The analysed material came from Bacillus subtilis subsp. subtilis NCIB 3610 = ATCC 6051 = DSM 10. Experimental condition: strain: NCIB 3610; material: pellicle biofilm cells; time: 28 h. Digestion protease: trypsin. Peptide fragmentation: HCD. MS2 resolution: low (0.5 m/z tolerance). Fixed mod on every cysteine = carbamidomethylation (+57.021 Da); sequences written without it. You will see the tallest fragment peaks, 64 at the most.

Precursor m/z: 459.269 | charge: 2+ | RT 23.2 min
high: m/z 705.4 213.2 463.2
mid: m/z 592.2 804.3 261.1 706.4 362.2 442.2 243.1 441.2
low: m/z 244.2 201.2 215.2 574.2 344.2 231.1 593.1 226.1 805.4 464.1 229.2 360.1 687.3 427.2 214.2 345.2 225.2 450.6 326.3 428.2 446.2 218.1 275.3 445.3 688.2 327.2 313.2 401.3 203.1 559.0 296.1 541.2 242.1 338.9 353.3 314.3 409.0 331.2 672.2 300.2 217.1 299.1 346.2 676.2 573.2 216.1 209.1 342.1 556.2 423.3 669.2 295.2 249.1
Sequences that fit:
#1 IVIETTNK (99%)
Formula: C40H72N10O14 | Matched intensity: 59% | Cleavages seen: 6 of 7 | Order not shown by the fragments: N7-K8
Fragment ions: 213.2 is b2, 243.1 is y2-H2O, 261.1 is y2, 326.3 is b3, 362.2 is y3, 445.3 is y4-H2O, 446.2 is y4-NH3, 463.2 is y4, 464.1 is y4 M+1, 556.2 is b5, 574.2 is y5-H2O, 592.2 is y5, 593.1 is y5 M+1, 705.4 is y6, 706.4 is y6 M+1, 804.3 is y7, 805.4 is y7 M+1